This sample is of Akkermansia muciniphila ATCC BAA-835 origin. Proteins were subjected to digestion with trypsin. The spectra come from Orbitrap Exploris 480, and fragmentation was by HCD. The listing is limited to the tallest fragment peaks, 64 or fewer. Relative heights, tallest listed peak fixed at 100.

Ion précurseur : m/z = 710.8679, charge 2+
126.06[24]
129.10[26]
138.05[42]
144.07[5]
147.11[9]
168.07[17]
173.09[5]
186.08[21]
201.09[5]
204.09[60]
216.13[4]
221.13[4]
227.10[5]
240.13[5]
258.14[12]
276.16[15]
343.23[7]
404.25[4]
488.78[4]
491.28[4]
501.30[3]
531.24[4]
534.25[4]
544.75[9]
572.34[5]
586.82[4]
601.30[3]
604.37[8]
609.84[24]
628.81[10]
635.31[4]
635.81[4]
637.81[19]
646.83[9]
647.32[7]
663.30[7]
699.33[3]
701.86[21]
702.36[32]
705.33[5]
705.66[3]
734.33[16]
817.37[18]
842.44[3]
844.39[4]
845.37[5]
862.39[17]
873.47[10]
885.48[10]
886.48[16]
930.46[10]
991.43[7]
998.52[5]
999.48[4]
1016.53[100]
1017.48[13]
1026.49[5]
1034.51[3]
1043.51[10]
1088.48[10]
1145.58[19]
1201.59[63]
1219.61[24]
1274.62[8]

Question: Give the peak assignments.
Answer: y1 +K (147.11), y2 +E (276.16), y3 +K (404.25), y4 +S (491.28), y5 +L (604.37), y8²⁺ +RTD (488.78), y10²⁺ +LE (609.84), b5 (601.30), b7 +TD (817.37), b8 +L (930.46), b9 +S (1017.48), b10 +K (1145.58), b11 +E (1274.62), b11²⁺ (637.81), y1-H2O (129.10), y2-H2O (258.14), b9-H2O (999.48), b11-H2O²⁺ (628.81), p-H2O²⁺ (701.86), p-H2O²⁺ 13C (702.36)

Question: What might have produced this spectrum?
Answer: SDLERTDLSKEK
Confidence in the match: very strong
Probably co-isolated: AEIDREKSNPEQAEEETR, charge 3, m/z 711.00; its peaks: b2 (201.09), y4 (534.25), y5 (663.30), y6 (734.33), b7 (842.44), y7 (862.39), y8 (991.43), b9 (1043.51)